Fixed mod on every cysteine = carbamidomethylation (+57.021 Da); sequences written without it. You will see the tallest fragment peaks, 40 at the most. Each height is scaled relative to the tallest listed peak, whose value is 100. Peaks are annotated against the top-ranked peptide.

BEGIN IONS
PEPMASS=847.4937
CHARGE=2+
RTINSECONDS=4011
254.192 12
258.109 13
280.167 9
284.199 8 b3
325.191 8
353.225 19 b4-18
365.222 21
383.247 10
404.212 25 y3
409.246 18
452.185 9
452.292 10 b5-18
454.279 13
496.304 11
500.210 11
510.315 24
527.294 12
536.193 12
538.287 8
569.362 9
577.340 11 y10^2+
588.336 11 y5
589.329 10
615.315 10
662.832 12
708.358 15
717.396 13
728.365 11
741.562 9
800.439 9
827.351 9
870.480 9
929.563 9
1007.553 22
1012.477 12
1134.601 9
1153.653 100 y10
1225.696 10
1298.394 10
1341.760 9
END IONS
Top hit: AVLSVAPQVIQAIQEK
Confidence: strong
Mass error: -2.7 ppm
Intensity explained: 32%
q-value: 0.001
Stretches of unproven order: A1-L3, S4-A6, P7-Q11, A12-I13, Q14-K16

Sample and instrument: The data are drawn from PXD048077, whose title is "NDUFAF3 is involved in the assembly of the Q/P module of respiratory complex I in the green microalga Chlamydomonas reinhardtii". Source organism: Chlamydomonas reinhardtii. Sample conditions: material: purified mitochondria; extract: immunoprecipitation eluate. Protease used: trypsin. Run on Q Exactive.